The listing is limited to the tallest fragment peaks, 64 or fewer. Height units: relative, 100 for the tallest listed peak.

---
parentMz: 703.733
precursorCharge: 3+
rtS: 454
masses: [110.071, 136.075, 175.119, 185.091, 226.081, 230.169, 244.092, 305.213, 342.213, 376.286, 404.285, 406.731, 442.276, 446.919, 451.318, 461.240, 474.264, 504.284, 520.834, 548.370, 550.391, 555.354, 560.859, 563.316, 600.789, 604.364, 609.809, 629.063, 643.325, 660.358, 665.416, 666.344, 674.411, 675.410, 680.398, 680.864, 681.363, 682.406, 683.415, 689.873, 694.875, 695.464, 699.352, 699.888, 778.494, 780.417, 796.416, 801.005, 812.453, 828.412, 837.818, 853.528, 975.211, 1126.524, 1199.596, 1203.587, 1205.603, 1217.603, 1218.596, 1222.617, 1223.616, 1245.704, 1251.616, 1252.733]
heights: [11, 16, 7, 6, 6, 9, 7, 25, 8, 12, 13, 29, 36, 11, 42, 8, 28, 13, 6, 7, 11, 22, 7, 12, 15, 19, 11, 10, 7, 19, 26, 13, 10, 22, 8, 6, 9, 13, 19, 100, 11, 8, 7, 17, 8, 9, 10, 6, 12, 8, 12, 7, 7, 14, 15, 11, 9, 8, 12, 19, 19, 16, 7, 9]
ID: [+304.2071]-HLQEYQDLLN[+0.9840]VK[+304.2071] - 99%
Modified residues: a TMTpro tag on the N-terminus, deamidation on N10 and a TMTpro tag on K12
Elemental formula: C83[13C]14H155N19[15N]4O28
Monoisotopic mass: 2108.1763 Da
Matched intensity: 34%
Backbone bonds with an ion: 9 of 11
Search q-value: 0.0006
Residues whose order the peaks leave open: Y5-D7
Explained peaks:
immonium H 110.071
immonium Y 136.075
whole tag 305.213
b3 2+ 342.213
b4 2+ 406.731
b1 442.276
y1 451.318
y2 550.391
b2 555.354
b7 2+ 609.809
y3 665.416
b8 2+ 666.344
b3 683.415
y4 778.494
b10 2+ 780.417
b4 812.453
b7 1218.596

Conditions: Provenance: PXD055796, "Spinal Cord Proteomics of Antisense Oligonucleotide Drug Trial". This sample is of Homo sapiens origin. Conditions of this sample: run type: fraction series; material: spinal cord tissue; extract: high-pH reversed-phase peptide fraction; fraction: 23. Digestion enzyme: trypsin. Acquisition details: instrument Orbitrap Astral, fragmentation HCD.